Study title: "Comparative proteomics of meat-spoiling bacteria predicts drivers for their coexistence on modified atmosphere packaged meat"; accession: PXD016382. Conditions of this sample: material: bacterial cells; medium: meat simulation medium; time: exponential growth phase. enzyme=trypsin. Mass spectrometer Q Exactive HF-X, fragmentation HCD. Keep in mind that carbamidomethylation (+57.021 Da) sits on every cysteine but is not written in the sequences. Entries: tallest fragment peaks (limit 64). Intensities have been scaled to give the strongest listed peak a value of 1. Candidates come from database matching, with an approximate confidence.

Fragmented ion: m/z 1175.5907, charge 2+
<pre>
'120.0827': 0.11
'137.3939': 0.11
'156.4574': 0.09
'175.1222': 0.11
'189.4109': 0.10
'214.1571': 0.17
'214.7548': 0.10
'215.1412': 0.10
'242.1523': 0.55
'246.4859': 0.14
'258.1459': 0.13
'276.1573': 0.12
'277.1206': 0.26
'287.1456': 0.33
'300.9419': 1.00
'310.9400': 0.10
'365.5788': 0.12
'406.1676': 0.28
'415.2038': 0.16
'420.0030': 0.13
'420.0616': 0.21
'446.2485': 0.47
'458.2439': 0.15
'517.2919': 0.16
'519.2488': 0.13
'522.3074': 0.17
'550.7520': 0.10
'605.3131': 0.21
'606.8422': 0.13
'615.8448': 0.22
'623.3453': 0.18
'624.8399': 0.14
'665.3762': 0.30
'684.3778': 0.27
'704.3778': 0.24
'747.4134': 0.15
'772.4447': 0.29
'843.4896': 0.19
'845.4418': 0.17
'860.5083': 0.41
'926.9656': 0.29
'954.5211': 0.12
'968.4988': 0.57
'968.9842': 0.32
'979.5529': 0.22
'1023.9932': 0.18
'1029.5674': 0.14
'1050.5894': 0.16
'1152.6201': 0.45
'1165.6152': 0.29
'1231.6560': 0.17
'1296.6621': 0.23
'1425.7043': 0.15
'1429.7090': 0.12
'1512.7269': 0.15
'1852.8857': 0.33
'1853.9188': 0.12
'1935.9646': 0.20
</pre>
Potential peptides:
* [Acetyl]-MIQPFDFYNPTHIVFGPER, 0.99
Modified residues: acetylation on the N-terminus
Theoretical neutral mass: 2349.1252 Da
Precursor mass error: +17.7 ppm
Intensity explained: 24%
Bonds covered: 10 of 18
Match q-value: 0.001
Observed mass: 2349.167 Da
Annotated peaks:
175.1222 y1 +R
458.2439 y4 +GPE
605.3131 y5 +F
704.3778 y6 +V
954.5211 y8 +HI
1152.6201 y10 +PT
1429.7090 y12 +YN
1935.9646 y16
968.4988 y16++
287.1456 b2 +[Acetyl]-MI
415.2038 b3 +Q
1023.9932 b17++
624.8399 y11-H2O++
120.0827 imm F